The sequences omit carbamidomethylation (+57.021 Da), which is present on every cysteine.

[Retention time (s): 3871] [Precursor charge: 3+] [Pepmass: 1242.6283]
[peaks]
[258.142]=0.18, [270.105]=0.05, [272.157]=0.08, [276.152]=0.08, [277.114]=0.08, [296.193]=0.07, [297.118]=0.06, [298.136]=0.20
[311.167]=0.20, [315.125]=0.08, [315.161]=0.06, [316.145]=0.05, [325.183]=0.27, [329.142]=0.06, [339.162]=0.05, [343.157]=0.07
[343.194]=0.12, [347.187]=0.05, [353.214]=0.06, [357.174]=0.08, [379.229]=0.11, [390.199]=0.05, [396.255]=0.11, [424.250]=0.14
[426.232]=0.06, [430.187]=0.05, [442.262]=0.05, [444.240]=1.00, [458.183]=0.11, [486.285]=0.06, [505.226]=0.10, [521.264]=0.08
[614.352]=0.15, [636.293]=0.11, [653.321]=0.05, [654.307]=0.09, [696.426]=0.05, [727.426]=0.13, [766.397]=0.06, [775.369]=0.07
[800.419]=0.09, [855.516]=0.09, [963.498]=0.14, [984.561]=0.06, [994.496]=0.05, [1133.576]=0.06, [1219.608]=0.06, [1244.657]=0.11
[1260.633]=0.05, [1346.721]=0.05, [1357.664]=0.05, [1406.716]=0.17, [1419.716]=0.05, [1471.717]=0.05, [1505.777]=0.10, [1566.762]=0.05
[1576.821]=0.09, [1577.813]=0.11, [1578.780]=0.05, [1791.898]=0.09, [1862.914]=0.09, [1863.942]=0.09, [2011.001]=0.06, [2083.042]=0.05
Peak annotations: 258.142 is y2-18; 272.157 is internal GLT; 276.152 is y2; 277.114 is internal FE; 297.118 is internal NEA-18; 298.136 is internal PAE; 315.125 is internal NEA; 315.161 is internal TVN; 325.183 is b4-18; 329.142 is internal VND; 339.162 is internal EIN-18; 343.157 is internal NDI; 343.194 is b4; 347.187 is y3; 357.174 is internal EIN; 390.199 is internal IFE; 424.250 is b5-18; 426.232 is y4-18; 430.187 is internal TVND; 442.262 is b5; 444.240 is y4; 458.183 is internal NDID; 505.226 is internal DIFE; 614.352 is y6; 653.321 is b7-18; 654.307 is b7-17; 727.426 is y7; 766.397 is b8-18; 855.516 is y8; 984.561 is y9; 994.496 is b10-18; 1219.608 is y22^2+; 1357.664 is y24^2+; 1406.716 is y12; 1471.717 is y26^2+; 1505.777 is y13; 1576.821 is y14; 1577.813 is y14 13C; 1862.914 is b17; 1863.942 is y17; 2011.001 is y18
Interpretation: AGLTVNDIDIFEINEAFASQ(deam)AVYCVEKLGIPAEK, 55% / AGLTVNDIDIFEIN(deam)EAFASQAVYCVEKLGIPAEK, 35%
Neutral mass: 3724.863 Da

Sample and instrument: Conditions of this sample: genotype: wild type. Digestion of the proteins employed trypsin. Tandem mass spectra were obtained by HCD.